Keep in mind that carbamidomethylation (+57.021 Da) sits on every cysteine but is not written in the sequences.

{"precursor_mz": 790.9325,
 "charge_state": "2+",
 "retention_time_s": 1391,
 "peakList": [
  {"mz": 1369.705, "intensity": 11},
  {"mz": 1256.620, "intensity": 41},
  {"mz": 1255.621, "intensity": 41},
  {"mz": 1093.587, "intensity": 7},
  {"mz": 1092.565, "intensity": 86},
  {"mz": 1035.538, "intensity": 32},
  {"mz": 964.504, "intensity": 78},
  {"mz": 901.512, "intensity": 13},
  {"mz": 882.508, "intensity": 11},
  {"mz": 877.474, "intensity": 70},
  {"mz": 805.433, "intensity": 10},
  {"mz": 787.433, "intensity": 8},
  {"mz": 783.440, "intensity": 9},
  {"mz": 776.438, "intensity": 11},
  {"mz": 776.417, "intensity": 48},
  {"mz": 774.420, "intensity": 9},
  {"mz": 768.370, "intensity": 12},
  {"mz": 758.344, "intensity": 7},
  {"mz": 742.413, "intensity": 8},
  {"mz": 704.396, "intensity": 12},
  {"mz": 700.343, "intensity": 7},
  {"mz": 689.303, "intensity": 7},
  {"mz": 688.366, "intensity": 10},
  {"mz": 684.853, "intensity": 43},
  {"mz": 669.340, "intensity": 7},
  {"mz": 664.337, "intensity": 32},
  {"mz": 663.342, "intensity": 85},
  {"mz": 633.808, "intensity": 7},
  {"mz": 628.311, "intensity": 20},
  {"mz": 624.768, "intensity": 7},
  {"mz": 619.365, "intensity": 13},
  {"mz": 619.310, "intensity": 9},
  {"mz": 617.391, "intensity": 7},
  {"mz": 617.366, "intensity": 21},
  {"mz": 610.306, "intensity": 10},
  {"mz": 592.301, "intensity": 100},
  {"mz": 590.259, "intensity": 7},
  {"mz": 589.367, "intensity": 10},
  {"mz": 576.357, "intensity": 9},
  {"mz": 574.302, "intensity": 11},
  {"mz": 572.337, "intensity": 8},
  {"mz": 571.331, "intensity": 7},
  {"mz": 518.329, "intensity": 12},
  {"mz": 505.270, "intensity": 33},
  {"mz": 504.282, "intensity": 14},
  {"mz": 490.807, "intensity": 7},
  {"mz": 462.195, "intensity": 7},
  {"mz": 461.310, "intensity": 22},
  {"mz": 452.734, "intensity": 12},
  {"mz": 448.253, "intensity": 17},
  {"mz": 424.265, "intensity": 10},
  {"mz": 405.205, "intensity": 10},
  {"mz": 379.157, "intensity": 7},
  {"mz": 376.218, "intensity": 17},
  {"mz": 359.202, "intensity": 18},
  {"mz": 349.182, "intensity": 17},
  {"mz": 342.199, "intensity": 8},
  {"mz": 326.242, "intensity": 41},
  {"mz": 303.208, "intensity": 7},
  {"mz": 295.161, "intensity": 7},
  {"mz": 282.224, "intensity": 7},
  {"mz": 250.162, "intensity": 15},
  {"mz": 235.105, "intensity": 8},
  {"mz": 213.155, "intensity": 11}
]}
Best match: LIYRASTLASGVSSR
Chance of being right: 99%
Modifications: none
Molecular formula: C68H117N21O22
Calculated mass: 1579.8682 Da
Error: -11.2 ppm
Share of listed intensity explained: 43%
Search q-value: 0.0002
Observed mass: 1579.850 Da
Order taken from the database: L1-R4, S13-R15
Peak identities: 349.182: y3, 448.253: y4, 505.270: y5, 592.301: y6, 663.342: y7, 776.417: y8, 877.474: y9, 964.504: y10, 1035.538: y11, 617.366: b5, 704.396: b6, 574.302: y6-H2O, 669.340: y13-NH3(2+), 787.433: b7-H2O, 901.512: b8-NH3

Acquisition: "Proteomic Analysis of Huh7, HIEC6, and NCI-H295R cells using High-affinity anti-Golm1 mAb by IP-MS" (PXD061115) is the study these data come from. Species: Homo sapiens. Sample conditions: strain: NCI-H295R; treatment: control IgG pull-down; extract: immunoprecipitation. Cleaved with trypsin. MS/MS acquired on Bruker Daltonics timsTOF series.